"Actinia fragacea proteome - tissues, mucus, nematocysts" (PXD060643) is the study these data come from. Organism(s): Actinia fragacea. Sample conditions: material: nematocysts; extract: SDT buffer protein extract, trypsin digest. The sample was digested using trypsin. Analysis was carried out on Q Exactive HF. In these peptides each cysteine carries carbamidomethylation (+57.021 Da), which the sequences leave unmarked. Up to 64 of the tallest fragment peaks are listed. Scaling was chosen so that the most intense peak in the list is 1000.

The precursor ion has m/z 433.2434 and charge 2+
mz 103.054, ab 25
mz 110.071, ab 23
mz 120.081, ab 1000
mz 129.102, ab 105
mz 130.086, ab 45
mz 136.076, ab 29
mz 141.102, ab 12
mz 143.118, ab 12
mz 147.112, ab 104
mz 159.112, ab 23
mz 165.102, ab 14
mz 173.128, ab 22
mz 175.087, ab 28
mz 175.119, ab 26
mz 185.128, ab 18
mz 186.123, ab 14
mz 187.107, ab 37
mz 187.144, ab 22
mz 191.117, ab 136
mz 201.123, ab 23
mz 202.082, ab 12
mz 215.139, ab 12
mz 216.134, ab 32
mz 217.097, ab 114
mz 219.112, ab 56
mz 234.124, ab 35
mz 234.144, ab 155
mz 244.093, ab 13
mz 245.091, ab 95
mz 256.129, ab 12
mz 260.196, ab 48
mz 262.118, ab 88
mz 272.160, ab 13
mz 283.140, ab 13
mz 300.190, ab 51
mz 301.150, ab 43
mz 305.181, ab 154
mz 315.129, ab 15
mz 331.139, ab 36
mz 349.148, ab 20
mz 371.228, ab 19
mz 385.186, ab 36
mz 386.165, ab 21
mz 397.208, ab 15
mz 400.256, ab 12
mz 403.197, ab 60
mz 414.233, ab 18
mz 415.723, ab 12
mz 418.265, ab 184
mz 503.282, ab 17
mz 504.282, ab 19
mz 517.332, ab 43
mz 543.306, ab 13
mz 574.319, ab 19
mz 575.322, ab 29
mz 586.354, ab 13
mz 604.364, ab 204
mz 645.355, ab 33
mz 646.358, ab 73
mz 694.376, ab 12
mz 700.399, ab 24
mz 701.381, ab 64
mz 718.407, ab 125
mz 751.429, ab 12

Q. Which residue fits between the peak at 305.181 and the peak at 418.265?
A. Gap of 113.084 observed, consistent with residue mass 113.084 for leucine or isoleucine (L/I).

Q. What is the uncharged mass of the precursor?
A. Subtract 1.00728 from the m/z and multiply the result by 2: 864.472 Da.

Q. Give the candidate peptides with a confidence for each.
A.
1) FNSVLASK (99%)

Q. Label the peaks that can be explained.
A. 120.08 immonium F; 129.10 y1-H2O; 130.09 y1-NH3; 147.11 y1; 159.11 int(SV-CO); 185.13 int(LA); 187.11 int(SV); 201.12 y4-NH3²⁺; 202.08 int(NS); 216.13 y2-H2O; 234.12 a2; 234.14 y2; 245.09 b2-NH3; 262.12 b2; 272.16 int(LAS); 283.14 int(NSV-H2O); 300.19 int(SVL); 301.15 int(NSV); 305.18 y3; 331.14 b3-H2O; 349.15 b3; 371.23 int(SVLA); 400.26 y4-H2O; 414.23 int(NSVL); 418.27 y4; 517.33 y5; 586.35 y6-H2O; 604.36 y6; 700.40 y7-H2O; 701.38 y7-NH3; 718.41 y7

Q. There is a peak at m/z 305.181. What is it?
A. For m/z 305.181, the assignment is y3: the last 3 residues (ASK), charge 1+.

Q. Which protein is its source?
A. Annexin (LOC116292804, A0A6P8HTJ7, Actinia tenebrosa), residues 359 to 366.

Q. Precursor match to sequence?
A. m/z (calc) = 433.2425; error = +2.0 ppm.